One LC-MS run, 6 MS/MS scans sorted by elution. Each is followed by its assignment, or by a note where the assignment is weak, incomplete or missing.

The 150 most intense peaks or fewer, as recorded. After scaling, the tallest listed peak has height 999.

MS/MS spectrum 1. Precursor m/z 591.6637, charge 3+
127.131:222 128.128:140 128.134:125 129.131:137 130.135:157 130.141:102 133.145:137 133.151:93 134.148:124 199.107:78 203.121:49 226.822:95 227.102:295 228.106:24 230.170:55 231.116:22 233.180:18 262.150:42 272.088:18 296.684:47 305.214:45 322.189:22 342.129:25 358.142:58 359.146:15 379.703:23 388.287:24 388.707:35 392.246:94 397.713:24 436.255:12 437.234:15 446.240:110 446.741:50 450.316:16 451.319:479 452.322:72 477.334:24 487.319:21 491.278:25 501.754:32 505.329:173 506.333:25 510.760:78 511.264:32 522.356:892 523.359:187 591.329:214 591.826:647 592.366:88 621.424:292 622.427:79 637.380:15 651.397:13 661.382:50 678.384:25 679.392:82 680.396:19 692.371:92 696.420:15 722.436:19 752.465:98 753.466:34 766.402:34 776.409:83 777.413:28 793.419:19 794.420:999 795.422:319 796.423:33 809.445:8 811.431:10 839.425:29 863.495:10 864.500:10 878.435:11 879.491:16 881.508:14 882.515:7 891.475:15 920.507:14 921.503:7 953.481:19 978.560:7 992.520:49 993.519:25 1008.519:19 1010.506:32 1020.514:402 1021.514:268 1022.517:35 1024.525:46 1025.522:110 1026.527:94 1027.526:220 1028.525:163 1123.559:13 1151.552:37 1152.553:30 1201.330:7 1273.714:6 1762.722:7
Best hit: [+304.2071]-SISSDPEMVAK[+304.2071] via the M+1 peak
Assignment confidence: 99%
Chemical formula: C64[13C]14H132N14[15N]4O25S; Calculated monoisotopic mass: 1770.9683 Da; Bonds covered: 9 of 10; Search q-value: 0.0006; Source protein: beta-N-acetylhexosaminidase (bglX2, Q6MRE1)
Assignments: y1 (451.32), y2 (522.36), y3 (621.42), y4 (752.47), y5 (881.51), y6 (978.56), b1 (392.25), b2 (505.33), b4 (679.39), b5 (794.42), b6 (891.48), b7 (1020.51), b8 (1151.55), y5-H2O (863.50), b2-H2O (487.32), b4-H2O (661.38), b5-H2O (776.41), a2 (477.33), a4 (651.40), a7 (992.52), a8 (1123.56), prec+++ (591.33), internal-PE-CO (199.11), internal-MV-CO (203.12), internal-PE (227.10), internal-MV (231.12), internal-DPE (342.13), internal-PEM (358.14), tag ion (305.21), tag reporter (127.13), tag reporter (128.13), tag reporter (128.13), tag reporter (129.13), tag reporter (130.14), tag reporter (130.14), tag reporter (133.15), tag reporter (133.15), tag reporter (134.15), internal-PE isotope (228.11), internal-PEM isotope (359.15), y1 isotope (452.32), b2 isotope (506.33), y2 isotope (523.36), y3 isotope (622.43), b4 isotope (680.40), y4 isotope (753.47), b5-H2O isotope (777.41), b5 isotope (795.42), b5 2nd isotope (796.42), y5-H2O isotope (864.50), y5 isotope (882.52), a7 isotope (993.52), b7 isotope (1021.51), b7 2nd isotope (1022.52), b8 isotope (1152.55)

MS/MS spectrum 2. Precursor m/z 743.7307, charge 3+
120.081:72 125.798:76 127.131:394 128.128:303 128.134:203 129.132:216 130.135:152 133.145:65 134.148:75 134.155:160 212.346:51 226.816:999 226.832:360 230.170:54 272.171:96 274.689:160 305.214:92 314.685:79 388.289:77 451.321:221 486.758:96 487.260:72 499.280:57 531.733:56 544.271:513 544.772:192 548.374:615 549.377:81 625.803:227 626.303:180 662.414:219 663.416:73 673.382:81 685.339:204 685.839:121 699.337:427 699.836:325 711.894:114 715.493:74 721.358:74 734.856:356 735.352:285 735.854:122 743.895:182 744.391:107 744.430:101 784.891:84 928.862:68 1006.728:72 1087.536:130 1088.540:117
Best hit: [+304.2071]-RLEN[-17.0265]GDDYFAVNPK[+304.2071]
Assignment confidence: 65%
Assignments: y1 (451.32), y2 (548.37), y2++ (274.69), y3 (662.41), b6++ (486.76), b7 (1087.54), b7++ (544.27), b8++ (625.80), b9++ (699.34), b10++ (734.86), F immonium (120.08), tag ion (305.21), tag reporter (127.13), tag reporter (128.13), tag reporter (128.13), tag reporter (129.13), tag reporter (130.14), tag reporter (133.15), tag reporter (134.15), tag reporter (134.16), b6++ isotope (487.26), b7++ isotope (544.77), y2 isotope (549.38), b8++ isotope (626.30), y3 isotope (663.42), b9++ isotope (699.84), b10++ isotope (735.35), b10++ 2nd isotope (735.85), b7 isotope (1088.54)

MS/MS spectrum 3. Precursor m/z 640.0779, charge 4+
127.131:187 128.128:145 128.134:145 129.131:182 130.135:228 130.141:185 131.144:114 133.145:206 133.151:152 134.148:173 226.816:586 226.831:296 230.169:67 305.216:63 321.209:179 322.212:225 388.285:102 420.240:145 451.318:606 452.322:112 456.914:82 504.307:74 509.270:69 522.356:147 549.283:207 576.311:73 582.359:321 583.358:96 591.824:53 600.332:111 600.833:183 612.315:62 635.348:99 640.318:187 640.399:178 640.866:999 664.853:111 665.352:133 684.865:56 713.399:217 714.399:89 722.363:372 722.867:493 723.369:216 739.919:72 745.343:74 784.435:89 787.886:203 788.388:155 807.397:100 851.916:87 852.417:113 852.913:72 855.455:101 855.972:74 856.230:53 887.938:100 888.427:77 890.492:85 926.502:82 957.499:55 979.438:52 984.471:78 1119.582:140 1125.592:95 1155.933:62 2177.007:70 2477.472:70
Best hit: [+304.2071]-N[+0.9840]EMSK[+304.2071]EDMQAAMMK[+304.2071]
Assignment confidence: 99%
Chemical formula: C88[13C]21H184N20[15N]6O34S4; Calculated monoisotopic mass: 2556.2878 Da; Bonds covered: 11 of 13; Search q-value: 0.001; Source protein: Peptidyl-prolyl cis-trans isomerase (fkpA, Q6MK44)
Assignments: y1 (451.32), y2 (582.36), y3 (713.40), y4 (784.44), b1 (420.24), b2 (549.28), b5++ (600.33), b6++ (664.85), b7++ (722.36), b8++ (787.89), b9++ (851.92), b5-NH3++ (591.82), tag ion (305.22), tag reporter (127.13), tag reporter (128.13), tag reporter (128.13), tag reporter (129.13), tag reporter (130.14), tag reporter (130.14), tag reporter (131.14), tag reporter (133.15), tag reporter (133.15), tag reporter (134.15), y1 isotope (452.32), y2 isotope (583.36), b6++ isotope (665.35), y3 isotope (714.40), b7++ isotope (722.87), b7++ 2nd isotope (723.37), b8++ isotope (788.39), b9++ isotope (852.42), b9++ 2nd isotope (852.91)

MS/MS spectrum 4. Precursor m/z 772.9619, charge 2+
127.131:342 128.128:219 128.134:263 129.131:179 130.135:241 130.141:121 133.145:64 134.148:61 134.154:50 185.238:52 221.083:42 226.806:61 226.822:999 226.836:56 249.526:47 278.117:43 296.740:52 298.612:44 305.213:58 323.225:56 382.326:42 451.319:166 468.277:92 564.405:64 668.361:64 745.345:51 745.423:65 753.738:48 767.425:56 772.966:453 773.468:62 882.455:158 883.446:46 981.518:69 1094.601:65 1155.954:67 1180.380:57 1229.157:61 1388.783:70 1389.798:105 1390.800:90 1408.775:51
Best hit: [+304.2071]-YAQ[+0.9840]VDVIK[+304.2071]
Assignment confidence: 98%
Chemical formula: C59[13C]14H119N11[15N]4O20; Calculated monoisotopic mass: 1543.9107 Da; Bonds covered: 6 of 7; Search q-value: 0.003
Assignments: y1 (451.32), y2 (564.41), b1 (468.28), b3 (668.36), b4 (767.43), b5 (882.46), b6 (981.52), b7 (1094.60), prec++ (772.97), tag ion (305.21), tag reporter (127.13), tag reporter (128.13), tag reporter (128.13), tag reporter (129.13), tag reporter (130.14), tag reporter (130.14), tag reporter (133.15), tag reporter (134.15), tag reporter (134.15), prec++ isotope (773.47)

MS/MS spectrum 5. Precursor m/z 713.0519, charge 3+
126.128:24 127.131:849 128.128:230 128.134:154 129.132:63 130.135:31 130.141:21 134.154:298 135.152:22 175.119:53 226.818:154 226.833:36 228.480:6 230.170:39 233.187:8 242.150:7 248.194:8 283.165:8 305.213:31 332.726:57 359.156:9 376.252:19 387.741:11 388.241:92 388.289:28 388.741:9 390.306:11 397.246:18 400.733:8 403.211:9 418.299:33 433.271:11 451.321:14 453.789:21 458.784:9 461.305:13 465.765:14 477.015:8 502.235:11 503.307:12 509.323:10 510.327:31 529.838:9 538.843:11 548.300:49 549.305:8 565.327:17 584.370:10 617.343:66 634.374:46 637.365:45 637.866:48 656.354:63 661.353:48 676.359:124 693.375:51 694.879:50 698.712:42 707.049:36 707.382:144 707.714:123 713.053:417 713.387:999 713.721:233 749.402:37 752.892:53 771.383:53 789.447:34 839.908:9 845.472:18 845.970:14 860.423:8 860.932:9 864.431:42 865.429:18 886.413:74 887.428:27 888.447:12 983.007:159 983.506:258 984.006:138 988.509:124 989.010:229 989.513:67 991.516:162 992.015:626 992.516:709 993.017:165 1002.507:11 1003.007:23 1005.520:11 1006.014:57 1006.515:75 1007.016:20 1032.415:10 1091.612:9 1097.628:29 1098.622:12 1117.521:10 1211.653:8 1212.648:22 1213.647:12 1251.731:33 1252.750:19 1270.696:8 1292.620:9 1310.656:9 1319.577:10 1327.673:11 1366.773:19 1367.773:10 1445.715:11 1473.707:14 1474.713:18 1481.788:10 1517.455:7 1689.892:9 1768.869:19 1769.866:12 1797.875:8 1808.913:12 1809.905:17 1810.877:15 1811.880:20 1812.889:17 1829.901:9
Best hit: [+304.2071]-LTDDDMTIIEGK[+304.2071]R with a sodium ion in place of a proton (+21.982 Da); the site is not settled
Assignment confidence: 90%
Assignments: y1 (175.12), y3++ (332.73), y4++ (397.25), y5++ (453.79), y6++ (510.33), y8 (1251.73), y9 (1366.77), y10 (1481.79), y12++ (860.42), b1 (418.30), b3 (656.35), b4 (771.38), b5 (886.41), b10 (1473.71), y4-H2O++ (388.24), a1 (390.31), a10 (1445.72), prec-H2O+++ (707.05), prec-NH3+++ (707.38), prec+++ (713.05), tag ion (305.21), tag reporter (126.13), tag reporter (127.13), tag reporter (128.13), tag reporter (128.13), tag reporter (129.13), tag reporter (130.14), tag reporter (130.14), tag reporter (134.15), tag reporter (135.15), y4-H2O++ isotope (388.74), prec-NH3+++ isotope (707.71), prec+++ isotope (713.39), prec+++ 2nd isotope (713.72), y12++ isotope (860.93), y9 isotope (1367.77), b10 isotope (1474.71)

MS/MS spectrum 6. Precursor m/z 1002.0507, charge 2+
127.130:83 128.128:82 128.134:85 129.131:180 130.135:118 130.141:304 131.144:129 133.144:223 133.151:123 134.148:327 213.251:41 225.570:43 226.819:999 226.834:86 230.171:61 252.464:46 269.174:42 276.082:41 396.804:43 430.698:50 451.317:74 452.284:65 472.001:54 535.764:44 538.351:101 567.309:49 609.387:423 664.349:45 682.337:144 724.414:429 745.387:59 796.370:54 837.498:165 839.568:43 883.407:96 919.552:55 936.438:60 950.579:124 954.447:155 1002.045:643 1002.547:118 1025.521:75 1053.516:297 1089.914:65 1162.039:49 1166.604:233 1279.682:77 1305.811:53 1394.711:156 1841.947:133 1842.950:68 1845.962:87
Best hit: [+304.2071]-FDDNSAVLIN[+0.9840]ASK[+304.2071]
Assignment confidence: 99%
Chemical formula: C76[13C]14H145N17[15N]4O29; Calculated monoisotopic mass: 2002.0868 Da; Bonds covered: 12 of 12; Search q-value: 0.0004; Source protein: Large ribosomal subunit protein uL14 (rplN, Q6MJ24)
Assignments: y1 (451.32), y2 (538.35), y3 (609.39), y4 (724.41), y5 (837.50), y6 (950.58), b1 (452.28), b2 (567.31), b3 (682.34), b4 (796.37), b5 (883.41), b6 (954.45), b7 (1053.52), b8 (1166.60), b9 (1279.68), b10 (1394.71), b6-H2O (936.44), a7 (1025.52), prec++ (1002.05), tag reporter (127.13), tag reporter (128.13), tag reporter (128.13), tag reporter (129.13), tag reporter (130.14), tag reporter (130.14), tag reporter (131.14), tag reporter (133.14), tag reporter (133.15), tag reporter (134.15), prec++ isotope (1002.55)

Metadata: Digested with trypsin. Acquisition instrument: Orbitrap Fusion Lumos.